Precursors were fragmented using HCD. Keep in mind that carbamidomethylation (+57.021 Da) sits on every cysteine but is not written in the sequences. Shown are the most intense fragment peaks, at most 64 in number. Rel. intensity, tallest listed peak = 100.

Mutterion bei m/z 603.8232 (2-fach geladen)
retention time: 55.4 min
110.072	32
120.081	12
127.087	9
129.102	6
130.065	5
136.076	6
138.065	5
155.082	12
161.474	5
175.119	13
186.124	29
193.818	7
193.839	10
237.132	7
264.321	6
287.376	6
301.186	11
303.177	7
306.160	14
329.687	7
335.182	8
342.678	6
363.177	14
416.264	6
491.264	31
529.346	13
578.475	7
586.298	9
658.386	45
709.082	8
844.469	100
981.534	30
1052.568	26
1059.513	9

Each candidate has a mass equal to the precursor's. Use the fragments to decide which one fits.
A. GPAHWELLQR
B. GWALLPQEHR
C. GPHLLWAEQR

A, that is, GPAHWELLQR. Matching the b and y ions to the spectrum gives 11 for A, 1 for B and 4 for C.

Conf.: 0.99
Ion assignments: 110.072 [imm H]; 127.087 [a2]; 155.082 [b2]; 175.119 [y1]; 303.177 [y2]; 335.182 [a4]; 363.177 [b4]; 416.264 [y3]; 491.264 [y7(2+)]; 529.346 [y4]; 658.386 [y5]; 844.469 [y6]; 981.534 [y7]; 1052.568 [y8]